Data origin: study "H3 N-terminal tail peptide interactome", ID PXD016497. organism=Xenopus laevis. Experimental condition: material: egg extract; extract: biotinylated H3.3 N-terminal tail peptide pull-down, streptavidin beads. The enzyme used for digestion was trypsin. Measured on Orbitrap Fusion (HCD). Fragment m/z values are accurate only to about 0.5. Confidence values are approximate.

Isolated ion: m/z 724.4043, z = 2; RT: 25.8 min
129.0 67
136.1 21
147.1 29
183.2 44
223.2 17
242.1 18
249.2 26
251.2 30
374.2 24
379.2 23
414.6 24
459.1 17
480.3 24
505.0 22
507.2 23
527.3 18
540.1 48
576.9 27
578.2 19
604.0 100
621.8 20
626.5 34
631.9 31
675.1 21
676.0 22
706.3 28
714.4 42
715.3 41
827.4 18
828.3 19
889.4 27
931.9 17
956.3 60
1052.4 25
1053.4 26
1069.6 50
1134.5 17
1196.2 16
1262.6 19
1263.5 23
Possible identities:
* KIHIELPNEQAR: 0.99
Mods: none | Calculated monoisotopic mass: 1446.7943 Da | Precursor mass error: -0.2 ppm | Share of listed intensity explained: 33% | Cleavages seen: 6 of 11 | Precursor neutral mass: 1446.794 Da
Annotated peaks: y3 374.2; y6 714.4; y7 827.4; y7++ 414.6; y8 956.3; y9 1069.6; y10++ 604.0; b2 242.1; b3 379.2; y9-NH3 1052.4